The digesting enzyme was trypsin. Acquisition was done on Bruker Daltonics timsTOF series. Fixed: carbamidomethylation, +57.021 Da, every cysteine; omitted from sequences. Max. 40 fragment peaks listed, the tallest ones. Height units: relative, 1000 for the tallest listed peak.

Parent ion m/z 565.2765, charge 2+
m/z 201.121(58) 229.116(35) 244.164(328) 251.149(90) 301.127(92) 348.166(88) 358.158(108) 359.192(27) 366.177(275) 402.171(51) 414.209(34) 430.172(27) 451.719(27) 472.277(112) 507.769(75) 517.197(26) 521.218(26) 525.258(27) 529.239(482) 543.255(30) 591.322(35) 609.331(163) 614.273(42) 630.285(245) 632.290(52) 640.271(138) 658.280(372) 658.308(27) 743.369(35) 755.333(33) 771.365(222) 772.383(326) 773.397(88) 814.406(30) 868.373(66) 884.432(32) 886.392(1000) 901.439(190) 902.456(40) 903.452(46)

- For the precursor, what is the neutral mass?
  The neutral mass is 1128.538 Da, from (m/z − 1.00728) × 2.

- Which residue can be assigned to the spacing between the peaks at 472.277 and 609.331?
  gap=137.054; residue=histidine (H); residue mass=137.059

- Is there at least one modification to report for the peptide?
  No, none.

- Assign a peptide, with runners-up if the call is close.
  * DLEYHLDPK [99%]

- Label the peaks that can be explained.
  886.392 b7+ | 529.239 internal YHLD | 658.280 b5+ | 244.164 y2+ | 366.177 internal HLD | 630.285 a5+ | 771.365 b6+ | 901.439 y7+ | 609.331 y5+ | 640.271 b5-H2O+ | 472.277 y4+ | 358.158 b3+ | 301.127 internal YH | 251.149 internal HL | 507.769 y8++ | 868.373 b7-H2O+ | 201.121 a2+ | 229.116 b2+ | 591.322 y5-H2O+ | 743.369 a6+ | 414.209 internal YHL | 543.255 internal LEYH | 359.192 y3+ | 430.172 internal EYH | 521.218 b4+

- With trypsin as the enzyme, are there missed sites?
  Missed sites: 0.

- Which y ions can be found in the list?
  y2, y3, y4, y5, y7 and y8.

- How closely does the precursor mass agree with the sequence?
  Calculated m/z 565.2798 implies an error of -5.9 ppm.